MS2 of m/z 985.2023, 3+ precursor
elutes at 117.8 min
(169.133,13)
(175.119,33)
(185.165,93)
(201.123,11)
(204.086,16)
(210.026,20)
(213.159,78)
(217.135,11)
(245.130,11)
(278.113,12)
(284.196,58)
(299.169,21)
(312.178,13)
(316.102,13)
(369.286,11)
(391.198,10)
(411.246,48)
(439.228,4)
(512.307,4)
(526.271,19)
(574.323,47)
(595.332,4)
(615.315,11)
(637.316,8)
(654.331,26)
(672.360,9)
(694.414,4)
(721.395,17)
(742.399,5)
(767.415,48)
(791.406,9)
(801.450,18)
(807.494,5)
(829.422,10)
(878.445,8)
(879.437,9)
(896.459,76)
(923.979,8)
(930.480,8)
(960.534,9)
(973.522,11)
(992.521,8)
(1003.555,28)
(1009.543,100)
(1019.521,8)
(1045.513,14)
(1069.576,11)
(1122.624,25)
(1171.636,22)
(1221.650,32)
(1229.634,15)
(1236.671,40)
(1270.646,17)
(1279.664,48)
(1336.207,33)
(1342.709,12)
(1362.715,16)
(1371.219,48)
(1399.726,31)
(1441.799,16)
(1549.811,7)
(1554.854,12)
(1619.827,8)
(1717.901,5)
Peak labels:
ion	m/z
y8	1009.543
a2	185.165
b2	213.159
y7	896.459
b3	284.196
y6	767.415
y3	411.246
y23^2+	1371.219
y10	1236.671
y1	175.119
y20^2+	1221.650
y11	1399.726
b9	1003.555
y5	654.331
y9	1122.624
y4	526.271
b13^2+	721.395
y21-17^2+	1270.646
y23-17^2+	1362.715
y2	312.178
b14	1554.854
internal YN	278.113
internal LYN	391.198
y7-17	879.437
y8-17	992.521
y7-18	878.445
internal PVNQ	439.228
b5	512.307
What it could be:
- VIALDTSFRPVNQLYNIIELQDVHR (confidence 99%)
PTMs: none
Theoretical neutral mass: 2952.5821 Da
Precursor mass error: +1.0 ppm
Explained intensity: 65%
Bonds covered: 16 of 24
Source protein: Alpha-2-macroglobulin (LOC106580921, A0A1S3NRT6)
Taxon: Salmo salar
Observed mass: 2952.585 Da
Stretches of unproven order: V1-I2, L4-D5, T6-R9, P10-Q13

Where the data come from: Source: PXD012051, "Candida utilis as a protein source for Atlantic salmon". Organism of origin: Salmo salar. Sample details: material: blood plasma. Digestion: trypsin. Data were collected on Q Exactive.